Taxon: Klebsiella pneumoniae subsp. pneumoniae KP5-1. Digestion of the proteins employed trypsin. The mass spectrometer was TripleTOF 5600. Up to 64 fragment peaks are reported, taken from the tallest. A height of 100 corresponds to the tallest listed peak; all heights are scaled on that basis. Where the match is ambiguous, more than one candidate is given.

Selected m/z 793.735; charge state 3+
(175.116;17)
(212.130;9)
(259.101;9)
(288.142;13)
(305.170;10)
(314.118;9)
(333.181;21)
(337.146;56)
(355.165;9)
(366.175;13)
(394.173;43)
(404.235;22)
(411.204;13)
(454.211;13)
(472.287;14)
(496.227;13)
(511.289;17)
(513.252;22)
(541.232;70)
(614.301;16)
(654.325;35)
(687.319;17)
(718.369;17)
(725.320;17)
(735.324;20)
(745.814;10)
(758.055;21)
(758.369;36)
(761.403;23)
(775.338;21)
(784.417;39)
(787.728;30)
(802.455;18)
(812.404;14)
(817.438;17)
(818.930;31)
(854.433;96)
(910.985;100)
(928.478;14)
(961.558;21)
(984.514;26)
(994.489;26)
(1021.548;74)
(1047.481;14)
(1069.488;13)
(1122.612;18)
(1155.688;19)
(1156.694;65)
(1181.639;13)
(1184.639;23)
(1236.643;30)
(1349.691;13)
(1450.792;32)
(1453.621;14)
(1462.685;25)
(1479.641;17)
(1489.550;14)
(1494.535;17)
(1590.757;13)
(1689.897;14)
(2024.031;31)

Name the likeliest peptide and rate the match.
* EPQGFIADATINTPNGHLVASAR - 99%

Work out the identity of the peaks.
y1 175.116, y3 333.181, b3-H2O 337.146, b3 355.165, b4-H2O 394.173, y4 404.235, y10^2 511.289, b5-H2O 541.232, b6-H2O 654.325, y21^3 718.369, y15^2 761.403, precursor-H2O^3 787.728, y16^2 818.930, y17^2 854.433, y18^2 910.985, y19^2 984.514, y10 1021.548, y11 1122.612, y12 1236.643, y13 1349.691, y14 1450.792, y17-H2O 1689.897